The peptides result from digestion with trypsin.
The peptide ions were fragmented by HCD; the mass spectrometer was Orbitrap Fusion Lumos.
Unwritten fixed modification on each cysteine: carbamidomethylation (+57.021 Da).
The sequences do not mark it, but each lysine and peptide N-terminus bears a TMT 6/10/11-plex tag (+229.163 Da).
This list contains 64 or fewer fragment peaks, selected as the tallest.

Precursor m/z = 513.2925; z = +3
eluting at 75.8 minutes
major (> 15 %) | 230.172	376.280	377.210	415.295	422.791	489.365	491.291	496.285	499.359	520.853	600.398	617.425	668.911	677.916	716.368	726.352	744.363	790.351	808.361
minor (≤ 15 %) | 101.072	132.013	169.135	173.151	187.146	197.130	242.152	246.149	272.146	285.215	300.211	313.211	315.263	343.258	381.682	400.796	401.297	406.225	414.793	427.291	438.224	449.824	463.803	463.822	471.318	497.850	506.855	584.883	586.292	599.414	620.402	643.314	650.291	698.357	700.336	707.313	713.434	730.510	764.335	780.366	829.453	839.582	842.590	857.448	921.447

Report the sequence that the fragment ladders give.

The neutral mass of the precursor (m/z 513.2925, 3+) is 1536.856 Da.

y ladder from the C-terminus, baseline water + proton = 19.018:
y1 376.280: +357.262 = K(+229.16)
y2 489.365: +113.085 = L/I
y3 617.425: +128.060 = Q
y4 730.510: +113.085 = L/I
Gap from the last y ion to MH+: 807.35 = an unassigned stretch

Start at 1.007 (a proton) and follow the b series from the N-terminus:
b1 377.210: +376.203 = M(+15.99) with the terminal +229.16
b? 650.291: +273.081 = an unassigned stretch
b? 707.313: +57.022 = G
b? 808.361: +101.048 = T
b? 921.447: +113.086 = L/I
Last b ion to whole peptide (MH+, less water): 598.41 = an unassigned stretch

The steps fix M[Oxidation][273.081]GTLQLK, where a mass stands for residues that they leave open. I and L are not distinguished.

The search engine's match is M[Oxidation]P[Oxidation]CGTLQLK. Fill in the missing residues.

273.081: P[Oxidation]C[Carbamidomethyl], 273.078 by calculation
Calculated mass 1536.841 Da; observed 1536.856 Da.

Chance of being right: 0.90
Identified fragments: y1 (376.280), y2 (489.365), whole tag (230.172), b1 (377.210), y3 (617.425), y3-NH3 (600.398), b5 (808.361), b5-H2O (790.351), b5-CH4SO (744.363), b4 (707.313), b4-CH4SO (643.314), b3 (650.291), b3-CH4SO (586.292), a5 (780.366), imm(Q) (101.072), y4 (730.510), b6 (921.447), b6-CH4SO (857.448), y3-H2O (599.414)